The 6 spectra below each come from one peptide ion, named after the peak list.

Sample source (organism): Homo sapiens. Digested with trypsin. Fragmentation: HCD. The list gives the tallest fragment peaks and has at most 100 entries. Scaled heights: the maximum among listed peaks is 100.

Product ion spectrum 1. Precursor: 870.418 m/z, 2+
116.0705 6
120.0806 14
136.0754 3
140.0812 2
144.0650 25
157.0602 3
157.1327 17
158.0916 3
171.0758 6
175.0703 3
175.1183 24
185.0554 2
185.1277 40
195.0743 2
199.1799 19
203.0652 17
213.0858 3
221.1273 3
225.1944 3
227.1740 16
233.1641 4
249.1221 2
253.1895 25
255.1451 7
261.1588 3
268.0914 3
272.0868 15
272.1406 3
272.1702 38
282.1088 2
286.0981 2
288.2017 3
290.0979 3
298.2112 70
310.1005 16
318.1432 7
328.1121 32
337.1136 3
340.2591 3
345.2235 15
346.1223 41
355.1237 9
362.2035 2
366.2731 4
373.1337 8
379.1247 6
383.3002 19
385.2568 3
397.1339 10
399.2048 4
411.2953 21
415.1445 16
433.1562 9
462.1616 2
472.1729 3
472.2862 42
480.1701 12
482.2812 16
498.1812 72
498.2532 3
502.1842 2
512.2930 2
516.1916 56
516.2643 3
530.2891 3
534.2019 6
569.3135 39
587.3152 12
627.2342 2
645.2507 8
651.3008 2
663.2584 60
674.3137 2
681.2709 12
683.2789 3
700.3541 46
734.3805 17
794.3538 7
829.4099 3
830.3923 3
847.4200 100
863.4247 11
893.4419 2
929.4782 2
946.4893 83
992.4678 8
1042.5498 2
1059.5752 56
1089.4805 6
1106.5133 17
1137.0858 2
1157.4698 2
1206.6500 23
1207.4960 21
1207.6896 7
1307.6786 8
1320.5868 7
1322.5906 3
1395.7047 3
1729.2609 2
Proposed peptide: [+42.0106]-TSDSTFLVFMSHGIR
Confidence in the match: secure
Protein: Caspase-1 (CASP1, P29466) | Position in protein: 226-240 | Order taken from the database: S2-D3
Marked peaks: 116.0705 is a1+, 120.0806 is Imm-F, 144.0650 is b1+, 158.0916 is y1-NH3+, 175.0703 is int. SD-CO, 175.1183 is y1+, 185.0554 is int. SD-H2O, 203.0652 is int. SD, 213.0858 is b2-H2O+, 221.1273 is int. TF-CO, 233.1641 is int. FL-CO, 249.1221 is int. TF, 261.1588 is int. FL, 272.0868 is int. SDS-H2O, 288.2017 is y2+, 290.0979 is int. SDS, 328.1121 is b3-H2O+, 345.2235 is y3+, 346.1223 is b3+, 362.2035 is int. TFL, 415.1445 is b4-H2O+, 433.1562 is b4+, 482.2812 is y4+, 516.1916 is b5-H2O+, 530.2891 is y9++, 534.2019 is b5+, 569.3135 is y5+, 663.2584 is b6-H2O+, 681.2709 is b6+, 700.3541 is y6+, 794.3538 is b7+, 829.4099 is y7-H2O+, 830.3923 is y7-NH3+, 847.4200 is y7+, 946.4893 is y8+, 1042.5498 is y9-NH3+, 1059.5752 is y9+, 1206.6500 is y10+, 1307.6786 is y11+

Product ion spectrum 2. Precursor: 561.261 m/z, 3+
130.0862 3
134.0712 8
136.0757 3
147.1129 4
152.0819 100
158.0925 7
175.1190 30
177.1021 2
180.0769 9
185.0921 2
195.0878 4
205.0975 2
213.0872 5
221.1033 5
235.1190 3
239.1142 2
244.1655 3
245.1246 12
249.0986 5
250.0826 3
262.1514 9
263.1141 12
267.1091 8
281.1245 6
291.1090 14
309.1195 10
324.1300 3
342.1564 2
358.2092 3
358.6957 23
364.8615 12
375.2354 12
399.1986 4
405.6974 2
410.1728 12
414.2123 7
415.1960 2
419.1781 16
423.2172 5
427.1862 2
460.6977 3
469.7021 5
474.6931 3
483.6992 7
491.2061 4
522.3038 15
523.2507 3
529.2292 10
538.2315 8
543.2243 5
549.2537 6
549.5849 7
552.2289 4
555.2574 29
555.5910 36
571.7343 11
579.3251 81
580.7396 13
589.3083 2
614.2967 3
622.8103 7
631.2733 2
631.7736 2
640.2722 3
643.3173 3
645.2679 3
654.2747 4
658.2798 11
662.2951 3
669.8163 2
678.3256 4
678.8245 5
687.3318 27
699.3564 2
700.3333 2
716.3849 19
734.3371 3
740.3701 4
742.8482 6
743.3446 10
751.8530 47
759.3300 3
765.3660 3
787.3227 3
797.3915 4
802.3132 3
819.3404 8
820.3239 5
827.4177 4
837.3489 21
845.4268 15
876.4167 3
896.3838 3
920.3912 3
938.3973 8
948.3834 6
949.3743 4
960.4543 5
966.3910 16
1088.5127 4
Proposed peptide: [+42.0106]-HEERQDEHGFISR
Confidence in the match: secure
Protein: Alpha-crystallin B chain (CRYAB, P02511) | Position in protein: 104-116 | Order taken from the database: none
Marked peaks: 152.0819 is a1+, 158.0925 is y1-NH3+, 175.1190 is y1+, 177.1021 is int. GF-CO, 180.0769 is b1+, 195.0878 is int. HG, 205.0975 is int. GF, 239.1142 is int. EH-CO, 245.1246 is y2-NH3+, 249.0986 is int. EH-H2O, 262.1514 is y2+, 267.1091 is int. EH, 281.1245 is a2+, 291.1090 is b2-H2O+, 309.1195 is b2+, 324.1300 is int. EHG, 342.1564 is int. HGF, 358.2092 is y3-NH3+, 358.6957 is y6++, 375.2354 is y3+, 414.2123 is y7-H2O++, 415.1960 is int. EER, 419.1781 is b6++, 423.2172 is y7++, 474.6931 is b7-H2O++, 483.6992 is b7++, 522.3038 is y4+, 543.2243 is b8-H2O++, 552.2289 is b8++, 555.2574 is parent-H2O+++, 555.5910 is parent-NH3+++, 571.7343 is b9-H2O++, 579.3251 is y5+, 580.7396 is b9++, 614.2967 is y10-NH3++, 622.8103 is y10++, 645.2679 is b10-H2O++, 654.2747 is b10++, 678.3256 is y11-H2O++, 678.8245 is y11-NH3++, 687.3318 is y11++, 699.3564 is y6-NH3+, 716.3849 is y6+, 742.8482 is y12-H2O++, 743.3446 is y12-NH3++, 751.8530 is y12++, 819.3404 is b6-H2O+, 820.3239 is b6-NH3+, 827.4177 is y7-H2O+, 837.3489 is b6+, 845.4268 is y7+, 938.3973 is a7+, 948.3834 is b7-H2O+, 960.4543 is y8+, 966.3910 is b7+, 1088.5127 is y9+

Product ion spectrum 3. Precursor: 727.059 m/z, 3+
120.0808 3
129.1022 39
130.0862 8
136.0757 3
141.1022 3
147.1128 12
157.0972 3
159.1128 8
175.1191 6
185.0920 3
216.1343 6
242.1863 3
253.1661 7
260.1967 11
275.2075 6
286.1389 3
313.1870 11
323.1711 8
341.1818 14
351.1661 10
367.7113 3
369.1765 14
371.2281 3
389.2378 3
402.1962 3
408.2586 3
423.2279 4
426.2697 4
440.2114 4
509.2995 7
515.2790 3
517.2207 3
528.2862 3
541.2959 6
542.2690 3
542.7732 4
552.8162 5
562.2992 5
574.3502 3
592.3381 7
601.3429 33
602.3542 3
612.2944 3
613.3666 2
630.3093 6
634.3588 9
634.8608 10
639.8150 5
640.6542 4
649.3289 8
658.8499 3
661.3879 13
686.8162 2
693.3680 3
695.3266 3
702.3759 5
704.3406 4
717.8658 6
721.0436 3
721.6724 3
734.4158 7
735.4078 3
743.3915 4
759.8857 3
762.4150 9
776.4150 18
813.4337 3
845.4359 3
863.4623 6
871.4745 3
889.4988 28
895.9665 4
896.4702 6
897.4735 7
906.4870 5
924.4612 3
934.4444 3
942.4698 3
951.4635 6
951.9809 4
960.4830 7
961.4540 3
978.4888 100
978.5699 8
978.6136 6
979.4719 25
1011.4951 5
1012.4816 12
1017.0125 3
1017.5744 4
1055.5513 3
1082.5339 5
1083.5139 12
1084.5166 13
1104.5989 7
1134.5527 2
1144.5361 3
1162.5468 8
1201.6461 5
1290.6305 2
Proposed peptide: IRYESLTDPSKLDSGKELK
Confidence in the match: secure
Order taken from the database: I1-E4, G15-K16
Marked peaks: 129.1022 is y1-H2O+, 130.0862 is y1-NH3+, 136.0757 is Imm-Y, 147.1128 is y1+, 157.0972 is int. PS-CO, 185.0920 is int. PS, 216.1343 is int. SK, 242.1863 is y2-H2O+, 253.1661 is b2-NH3+, 260.1967 is y2+, 313.1870 is int. PSK, 371.2281 is y3-H2O+, 389.2378 is y3+, 402.1962 is int. SGKE, 423.2279 is b7-H2O++, 426.2697 is int. PSKL, 509.2995 is y9++, 541.2959 is int. PSKLD, 552.8162 is y10++, 562.2992 is b4+, 574.3502 is y5+, 592.3381 is y11-H2O++, 601.3429 is y11++, 649.3289 is b5+, 658.8499 is y12++, 661.3879 is y6+, 693.3680 is b12-H2O++, 702.3759 is b12++, 734.4158 is a6+, 759.8857 is b13++, 762.4150 is b6+, 776.4150 is y7+, 863.4623 is b7+, 889.4988 is y8+, 895.9665 is b16++, 896.4702 is b16++ isotope, 951.9809 is b17-NH3++, 960.4830 is b17++, 961.4540 is b8-NH3+, 978.4888 is b8+

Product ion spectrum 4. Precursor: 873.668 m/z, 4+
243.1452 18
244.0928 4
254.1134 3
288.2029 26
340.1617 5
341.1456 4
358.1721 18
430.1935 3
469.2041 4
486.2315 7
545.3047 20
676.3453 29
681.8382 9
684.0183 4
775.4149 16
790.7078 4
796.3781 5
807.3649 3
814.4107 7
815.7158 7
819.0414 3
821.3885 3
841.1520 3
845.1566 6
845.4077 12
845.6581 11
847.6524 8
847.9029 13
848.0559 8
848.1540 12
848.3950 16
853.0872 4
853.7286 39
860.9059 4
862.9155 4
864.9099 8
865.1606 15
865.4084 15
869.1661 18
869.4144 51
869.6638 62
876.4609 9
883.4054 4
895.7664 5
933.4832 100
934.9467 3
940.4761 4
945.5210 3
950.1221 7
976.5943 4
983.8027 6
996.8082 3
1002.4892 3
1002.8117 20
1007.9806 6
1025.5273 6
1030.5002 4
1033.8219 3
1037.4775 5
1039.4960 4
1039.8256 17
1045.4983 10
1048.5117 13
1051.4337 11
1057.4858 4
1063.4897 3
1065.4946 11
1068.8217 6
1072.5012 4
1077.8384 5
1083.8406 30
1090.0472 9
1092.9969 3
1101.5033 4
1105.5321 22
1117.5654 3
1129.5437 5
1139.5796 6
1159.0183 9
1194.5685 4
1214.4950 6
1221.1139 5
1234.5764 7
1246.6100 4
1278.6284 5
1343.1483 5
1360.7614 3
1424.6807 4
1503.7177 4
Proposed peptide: NKDQGTYEDYVEGLRVFDKEGN[+0.9840]GTVMGAEIR
Confidence in the match: secure
Protein: Myosin light polypeptide 6 (MYL6, P60660) | Position in protein: 80-110 | Order taken from the database: G13-L14, R15-F17, G27-E29, I30-R31
Marked peaks: 243.1452 is b2+, 244.0928 is int. DQ, 288.2029 is y2+, 340.1617 is b3-H2O+, 341.1456 is b3-NH3+, 358.1721 is b3+, 430.1935 is int. DKEG, 469.2041 is b4-NH3+, 486.2315 is b4+, 545.3047 is y5+, 676.3453 is y6+, 681.8382 is y13++, 684.0183 is y19+++, 775.4149 is y7+, 796.3781 is b20+++, 807.3649 is b7+, 814.4107 is y22+++, 845.1566 is y30++++, 845.4077 is y30++++ isotope, 845.6581 is y30++++ 2nd isotope, 853.7286 is b22+++, 869.1661 is parent-H2O++++, 869.4144 is parent-NH3++++, 869.6638 is parent-NH3++++ isotope, 876.4609 is y8+, 895.7664 is y24+++, 933.4832 is y9+, 940.4761 is y17++, 950.1221 is y25+++, 983.8027 is y26+++, 1002.8117 is y27+++, 1007.9806 is b17++, 1025.5273 is y19++, 1030.5002 is y10-H2O+, 1045.4983 is y28+++, 1048.5117 is y10+, 1051.4337 is b9+, 1065.4946 is b18++, 1068.8217 is b29+++, 1083.8406 is y29+++, 1090.0472 is y20++, 1105.5321 is y11+, 1129.5437 is b19++, 1139.5796 is y21++, 1214.4950 is b10+, 1221.1139 is y22++, 1234.5764 is y12+, 1278.6284 is y23++, 1343.1483 is y24++, 1424.6807 is y25++, 1503.7177 is y27++

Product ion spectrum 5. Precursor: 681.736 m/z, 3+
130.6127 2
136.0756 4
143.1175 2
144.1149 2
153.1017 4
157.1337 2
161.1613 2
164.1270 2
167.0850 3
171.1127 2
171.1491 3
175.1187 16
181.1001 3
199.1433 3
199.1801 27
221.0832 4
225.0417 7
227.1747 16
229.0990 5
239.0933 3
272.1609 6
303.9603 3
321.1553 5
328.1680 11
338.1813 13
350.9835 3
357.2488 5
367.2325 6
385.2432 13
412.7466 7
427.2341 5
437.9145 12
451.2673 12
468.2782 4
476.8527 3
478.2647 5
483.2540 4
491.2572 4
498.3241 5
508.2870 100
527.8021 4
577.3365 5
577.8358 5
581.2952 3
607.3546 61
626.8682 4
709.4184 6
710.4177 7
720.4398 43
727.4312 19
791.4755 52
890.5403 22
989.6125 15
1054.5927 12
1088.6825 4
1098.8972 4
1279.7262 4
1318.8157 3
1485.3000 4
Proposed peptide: ILSAITQPMVVVAIVGLYR
Confidence in the match: secure
Protein: Guanylate-binding protein 1 (GBP1, P32455) | Position in protein: 30-48 | Order taken from the database: T6-Q7, P8-M9
Marked peaks: 136.0756 is Imm-Y, 143.1175 is int. VA-CO, 171.1127 is int. VA, 171.1491 is int. VV-CO, 175.1187 is y1+, 199.1433 is int. VV, 199.1801 is a2+, 227.1747 is b2+, 229.0990 is int. PM, 272.1609 is int. LSA, 321.1553 is y2-NH3+, 328.1680 is int. PMV, 338.1813 is y2+, 357.2488 is a4+, 367.2325 is b4-H2O+, 385.2432 is b4+, 427.2341 is int. PMVV, 451.2673 is y3+, 491.2572 is y4-NH3+, 498.3241 is b5+, 508.2870 is y4+, 577.3365 is y16+++, 607.3546 is y5+, 709.4184 is b7-H2O+, 720.4398 is y6+, 727.4312 is b7+, 791.4755 is y7+, 890.5403 is y8+, 989.6125 is y9+, 1054.5927 is b10+, 1088.6825 is y10+

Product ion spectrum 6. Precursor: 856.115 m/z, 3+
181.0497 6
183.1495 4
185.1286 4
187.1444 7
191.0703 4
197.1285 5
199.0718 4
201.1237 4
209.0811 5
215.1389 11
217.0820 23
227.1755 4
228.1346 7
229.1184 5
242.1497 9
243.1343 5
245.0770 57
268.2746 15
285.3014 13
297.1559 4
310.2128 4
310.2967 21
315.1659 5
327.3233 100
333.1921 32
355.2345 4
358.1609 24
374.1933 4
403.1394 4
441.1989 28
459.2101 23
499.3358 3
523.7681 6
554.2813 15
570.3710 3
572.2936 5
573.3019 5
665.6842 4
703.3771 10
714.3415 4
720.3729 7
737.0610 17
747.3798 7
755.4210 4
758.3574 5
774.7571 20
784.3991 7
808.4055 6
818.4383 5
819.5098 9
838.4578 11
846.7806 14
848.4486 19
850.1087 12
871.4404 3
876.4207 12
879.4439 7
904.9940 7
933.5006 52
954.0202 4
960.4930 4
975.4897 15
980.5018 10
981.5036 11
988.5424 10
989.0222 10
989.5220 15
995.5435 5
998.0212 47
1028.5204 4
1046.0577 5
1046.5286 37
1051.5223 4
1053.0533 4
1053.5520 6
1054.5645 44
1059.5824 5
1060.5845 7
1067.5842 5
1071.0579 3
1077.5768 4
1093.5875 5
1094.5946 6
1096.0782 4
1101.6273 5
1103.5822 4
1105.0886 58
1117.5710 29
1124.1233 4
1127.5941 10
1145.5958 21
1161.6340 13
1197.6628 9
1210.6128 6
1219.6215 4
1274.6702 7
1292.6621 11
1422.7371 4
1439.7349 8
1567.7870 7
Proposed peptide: DELTLEGIKQFFVAVEREEWK
Confidence in the match: secure
Protein: Eukaryotic initiation factor 4A-III (EIF4A3, P38919) | Position in protein: 244-264 | Order taken from the database: D1-E2, R17-E18
Marked peaks: 187.1444 is int. LT-CO, 197.1285 is int. LT-H2O, 201.1237 is int. VE-CO, 215.1389 is int. LT, 217.0820 is a2+, 229.1184 is int. VE, 243.1343 is int. EL, 245.0770 is b2+, 333.1921 is y2+, 358.1609 is b3+, 374.1933 is y5++, 441.1989 is b4-H2O+, 459.2101 is b4+, 523.7681 is y8++, 554.2813 is b5-H2O+, 572.2936 is b5+, 573.3019 is y9++, 720.3729 is y11++, 737.0610 is y18+++, 747.3798 is y5+, 758.3574 is b7+, 774.7571 is y19+++, 784.3991 is y12++, 848.4486 is y13++, 850.1087 is parent-H2O+++, 871.4404 is b8+, 876.4207 is y6+, 904.9940 is y14++, 933.5006 is y15++, 975.4897 is y7+, 989.0222 is y16-H2O++, 989.5220 is y16-H2O++ isotope, 998.0212 is y16++, 1028.5204 is y8-H2O+, 1046.0577 is y17-NH3++, 1046.5286 is y8+, 1053.0533 is b18++, 1053.5520 is b18++ isotope, 1054.5645 is y17++, 1096.0782 is y18-H2O++, 1105.0886 is y18++, 1117.5710 is b19++, 1127.5941 is b10+, 1145.5958 is y9+, 1161.6340 is y19++, 1210.6128 is b20++, 1274.6702 is b11+, 1292.6621 is y10+, 1439.7349 is y11+, 1567.7870 is y12+